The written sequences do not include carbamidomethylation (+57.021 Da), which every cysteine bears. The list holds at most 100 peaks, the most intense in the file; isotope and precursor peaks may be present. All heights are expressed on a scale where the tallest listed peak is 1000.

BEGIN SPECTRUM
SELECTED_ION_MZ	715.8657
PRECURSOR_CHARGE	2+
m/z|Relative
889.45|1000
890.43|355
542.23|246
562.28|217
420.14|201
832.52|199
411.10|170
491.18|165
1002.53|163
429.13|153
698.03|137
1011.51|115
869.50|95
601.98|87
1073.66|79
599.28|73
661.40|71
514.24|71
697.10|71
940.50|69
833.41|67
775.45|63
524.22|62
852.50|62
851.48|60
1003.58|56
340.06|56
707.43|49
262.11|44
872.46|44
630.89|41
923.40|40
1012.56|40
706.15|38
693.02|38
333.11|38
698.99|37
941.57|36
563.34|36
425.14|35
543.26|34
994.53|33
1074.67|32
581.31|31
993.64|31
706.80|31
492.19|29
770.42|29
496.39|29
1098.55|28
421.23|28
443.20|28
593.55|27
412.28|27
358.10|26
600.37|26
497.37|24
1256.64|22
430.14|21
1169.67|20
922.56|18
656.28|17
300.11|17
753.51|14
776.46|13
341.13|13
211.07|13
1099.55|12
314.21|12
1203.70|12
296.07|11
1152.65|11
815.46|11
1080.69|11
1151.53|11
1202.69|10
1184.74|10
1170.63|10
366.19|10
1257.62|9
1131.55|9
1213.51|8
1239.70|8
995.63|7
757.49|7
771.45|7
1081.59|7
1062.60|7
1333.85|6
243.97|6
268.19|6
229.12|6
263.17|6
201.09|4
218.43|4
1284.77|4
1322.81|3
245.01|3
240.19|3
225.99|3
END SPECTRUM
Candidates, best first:
* EVEAIGGNVAASASR: near certain
Molecular formula: C58H99N19O23; Theoretical neutral mass: 1429.7161 Da; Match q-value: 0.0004; Observed mass: 1429.717 Da; Order not fixed by the main ion series: E1-V2
Assigned peaks: 262.11 -> y(2); 333.11 -> y(3); 420.14 -> y(4); 491.18 -> y(5); 562.28 -> y(6); 661.40 -> y(7); 775.45 -> y(8); 832.52 -> y(9); 889.45 -> y(10); 1002.53 -> y(11); 1073.66 -> y(12); 601.98 -> y(13)++; 358.10 -> b(3); 429.13 -> b(4); 542.23 -> b(5); 599.28 -> b(6); 770.42 -> b(8); 869.50 -> b(9); 940.50 -> b(10); 1011.51 -> b(11); 1098.55 -> b(12); 1256.64 -> b(14); 872.46 -> y(10)-NH3; 340.06 -> b(3)-H2O; 411.10 -> b(4)-H2O; 524.22 -> b(5)-H2O; 581.31 -> b(6)-H2O; 851.48 -> b(9)-H2O; 852.50 -> b(9)-NH3; 923.40 -> b(10)-NH3; 993.64 -> b(11)-H2O; 994.53 -> b(11)-NH3; 514.24 -> a(5); 412.28 -> b(4)-H2O isotope; 421.23 -> y(4) isotope; 430.14 -> b(4) isotope; 492.19 -> y(5) isotope; 543.26 -> b(5) isotope; 563.34 -> y(6) isotope; 600.37 -> b(6) isotope; 771.45 -> b(8) isotope; 776.46 -> y(8) isotope; 833.41 -> y(9) isotope; 890.43 -> y(10) isotope; 941.57 -> b(10) isotope; 995.63 -> b(11)-NH3 isotope; 1003.58 -> y(11) isotope; 1012.56 -> b(11) isotope; 1074.67 -> y(12) isotope; 1099.55 -> b(12) isotope; 1257.62 -> b(14) isotope

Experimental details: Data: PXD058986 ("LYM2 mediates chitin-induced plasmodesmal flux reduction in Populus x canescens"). Sample source (organism): Populus tremula x Populus alba. Sample conditions: strain: INRA 717-1B4; material: leaf; extract: chitin bead affinity pull-down, SDS-PAGE gel slice in-gel tryptic digest. Digestion: trypsin. Recorded on LTQ Orbitrap Velos. Fragments were measured at unit resolution, so match them within 0.5 m/z.